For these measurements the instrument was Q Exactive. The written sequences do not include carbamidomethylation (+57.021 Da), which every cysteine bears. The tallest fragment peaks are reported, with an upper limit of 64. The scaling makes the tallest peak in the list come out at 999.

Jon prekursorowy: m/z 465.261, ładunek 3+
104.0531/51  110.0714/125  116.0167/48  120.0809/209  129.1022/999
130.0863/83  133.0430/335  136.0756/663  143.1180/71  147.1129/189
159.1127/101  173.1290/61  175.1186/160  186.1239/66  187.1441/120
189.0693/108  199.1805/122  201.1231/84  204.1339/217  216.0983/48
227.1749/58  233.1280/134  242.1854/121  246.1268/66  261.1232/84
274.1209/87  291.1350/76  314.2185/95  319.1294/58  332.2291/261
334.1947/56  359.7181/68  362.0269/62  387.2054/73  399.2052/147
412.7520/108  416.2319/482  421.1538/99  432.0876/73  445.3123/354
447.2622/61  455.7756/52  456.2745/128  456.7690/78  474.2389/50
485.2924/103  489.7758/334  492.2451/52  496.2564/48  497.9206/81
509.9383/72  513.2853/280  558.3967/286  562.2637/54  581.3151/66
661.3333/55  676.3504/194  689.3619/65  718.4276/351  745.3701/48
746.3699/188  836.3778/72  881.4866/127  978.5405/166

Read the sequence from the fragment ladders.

The precursor m/z of 465.261 at charge 3+ translates to a neutral mass of 1392.761 Da.

Stepping through the y ions from the C-terminus, beginning from water plus a proton (19.018):
y1 147.1129: +128.0951 = K
y2 204.1339: +57.0210 = G
y3 332.2291: +128.0952 = K
y4 445.3123: +113.0832 = L/I
y5 558.3967: +113.0844 = L/I
y6 718.4276: +160.0309 = C(+57.02)
y7 881.4866: +163.0590 = Y
y8 978.5405: +97.0539 = P
From the end of the y ladder to the whole peptide (MH+): 415.23 = an unresolved gap

For the b series, read from the N-terminus and start from a proton (1.007):
b(n) 416.2319: +415.2246 = an unresolved gap
b(n) 513.2853: +97.0534 = P
b(n) 676.3504: +163.0651 = Y
b(n) 836.3778: +160.0274 = C(+57.02)

From these steps alone: <gap 415.2246>PYCLLKGK. L = Leu or Ile.

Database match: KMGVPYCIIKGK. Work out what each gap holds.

415.2246 Da is KMGV, whose residues add up to 415.225.
Peptide mass: 1392.762 Da (calculated).

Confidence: almost certain
Fragment ions: {"y1": 147.1129, "y2": 204.1339, "y3": 332.2291, "y4": 445.3123, "y5": 558.3967, "y6": 718.4276, "y6^2": 359.7181, "y7": 881.4866, "y8": 978.5405, "y8^2": 489.7758, "b4": 416.2319, "b5": 513.2853, "b6": 676.3504, "b7": 836.3778, "y1-H2O": 129.1022, "y1-NH3": 130.0863, "y2-H2O": 186.1239, "y3-H2O": 314.2185, "b4-NH3": 399.2052, "b5-NH3": 496.2564, "a5": 485.2924, "internal MG": 189.0693, "internal II-CO": 199.1805, "internal II": 227.1749, "internal PY-CO": 233.1280, "internal IK": 242.1854, "internal CI-CO": 246.1268, "internal PY": 261.1232, "internal CI": 274.1209, "internal CII": 387.2054, "internal PYC": 421.1538, "imm. M": 104.0531, "imm. C(cam)": 133.0430, "imm. Y": 136.0756}